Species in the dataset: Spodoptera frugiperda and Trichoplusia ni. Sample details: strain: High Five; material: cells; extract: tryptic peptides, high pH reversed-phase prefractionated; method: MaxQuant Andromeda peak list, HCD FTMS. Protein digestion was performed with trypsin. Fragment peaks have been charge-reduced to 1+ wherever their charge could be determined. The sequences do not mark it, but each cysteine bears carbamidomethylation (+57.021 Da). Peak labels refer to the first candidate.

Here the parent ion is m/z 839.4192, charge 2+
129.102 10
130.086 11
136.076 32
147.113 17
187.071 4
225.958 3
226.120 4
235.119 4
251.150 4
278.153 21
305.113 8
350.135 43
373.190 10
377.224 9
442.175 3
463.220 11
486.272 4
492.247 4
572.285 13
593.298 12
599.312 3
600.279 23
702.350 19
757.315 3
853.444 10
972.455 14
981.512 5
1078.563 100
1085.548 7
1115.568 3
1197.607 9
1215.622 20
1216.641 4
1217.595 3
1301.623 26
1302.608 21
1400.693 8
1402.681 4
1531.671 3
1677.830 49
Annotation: {"129.10": "y1-H2O", "130.09": "y1-NH3", "136.08": "imm Y", "147.11": "y1", "187.07": "b2", "226.12": "internal PQ", "235.12": "internal HP", "251.15": "internal IH", "278.15": "y2", "350.14": "b3", "373.19": "internal PQF", "377.22": "y3", "463.22": "b4", "486.27": "internal PQFI", "492.25": "y4", "572.29": "a5", "593.30": "y5", "599.31": "y10-H2O^2", "600.28": "b5", "702.35": "internal PQFITD", "853.44": "y7", "972.46": "b8", "981.51": "y8", "1078.56": "y9", "1085.55": "b9", "1197.61": "y10-H2O", "1215.62": "y10", "1301.62": "b11", "1400.69": "b12", "1677.83": "parent"}
Proposed peptides:
- DAYIHPQFITDVMK | confident
PTMs: none
Formula: C77H116N18O22S
Calculated monoisotopic mass: 1676.8232 Da
Bond coverage: 12 of 13
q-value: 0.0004
Residues the ladder does not order: D1-A2